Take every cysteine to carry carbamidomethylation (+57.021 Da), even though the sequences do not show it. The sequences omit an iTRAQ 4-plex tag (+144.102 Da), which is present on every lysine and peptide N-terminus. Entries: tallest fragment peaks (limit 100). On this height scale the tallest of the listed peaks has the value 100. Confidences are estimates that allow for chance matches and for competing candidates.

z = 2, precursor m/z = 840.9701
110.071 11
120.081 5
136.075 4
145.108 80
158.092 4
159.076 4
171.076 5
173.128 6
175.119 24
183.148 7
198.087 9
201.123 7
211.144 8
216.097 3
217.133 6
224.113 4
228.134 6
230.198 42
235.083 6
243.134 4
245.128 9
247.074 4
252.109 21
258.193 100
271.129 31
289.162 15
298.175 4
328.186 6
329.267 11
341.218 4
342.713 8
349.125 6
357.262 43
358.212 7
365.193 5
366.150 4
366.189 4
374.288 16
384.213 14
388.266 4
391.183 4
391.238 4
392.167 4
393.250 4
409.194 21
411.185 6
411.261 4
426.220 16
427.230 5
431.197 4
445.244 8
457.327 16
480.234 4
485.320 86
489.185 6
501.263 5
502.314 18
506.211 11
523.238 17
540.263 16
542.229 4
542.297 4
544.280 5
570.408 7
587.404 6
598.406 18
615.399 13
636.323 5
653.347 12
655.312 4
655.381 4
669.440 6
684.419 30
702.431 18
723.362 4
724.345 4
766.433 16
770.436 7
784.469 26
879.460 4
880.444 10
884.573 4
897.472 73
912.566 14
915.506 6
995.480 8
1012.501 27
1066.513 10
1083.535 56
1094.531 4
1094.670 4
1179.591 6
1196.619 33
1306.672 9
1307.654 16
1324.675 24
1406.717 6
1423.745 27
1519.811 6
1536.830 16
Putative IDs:
* LVQLADMLLNHNR (99%)
Modifications: only the fixed ones
Chemical formula: C70[13C]3H125N22[15N]O20S
Monoisotopic mass: 1679.9263 Da
Precursor mass error: -0.4 ppm
Explained intensity: 69%
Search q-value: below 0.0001
Taxon: Mus musculus
Observed mass: 1679.926 Da
Stretches of unproven order: none
Fragment assignments: 175.12 [y1], 289.16 [y2], 426.22 [y3], 540.26 [y4], 653.35 [y5], 766.43 [y6], 897.47 [y7], 1012.50 [y8], 1083.54 [y9], 1196.62 [y10], 1324.68 [y11], 1423.75 [y12], 258.19 [b1], 357.26 [b2], 485.32 [b3], 598.41 [b4], 669.44 [b5], 784.47 [b6], 915.51 [b7], 158.09 [y1-NH3], 409.19 [y3-NH3], 523.24 [y4-NH3], 636.32 [y5-NH3], 880.44 [y7-NH3], 995.48 [y8-NH3], 1066.51 [y9-NH3], 1179.59 [y10-NH3], 1306.67 [y11-H2O], 1307.65 [y11-NH3], 1406.72 [y12-NH3], 230.20 [a1], 329.27 [a2], 457.33 [a3], 570.41 [a4], 224.11 [int. NH-CO], 228.13 [int. VQ], 247.07 [int. DM], 252.11 [int. NH], 341.22 [int. VQL], 365.19 [int. LNH], 366.15 [int. NHN], 431.20 [int. LADM], 110.07 [imm H], 145.11 [intact tag]

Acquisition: This sample is of Mus musculus origin. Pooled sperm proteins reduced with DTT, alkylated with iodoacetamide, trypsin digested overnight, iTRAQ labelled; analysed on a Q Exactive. Experimental condition: material: sperm; itraq mix: Cmtm4 knockout and wild type. For digestion, trypsin was used. Data were collected on Q Exactive.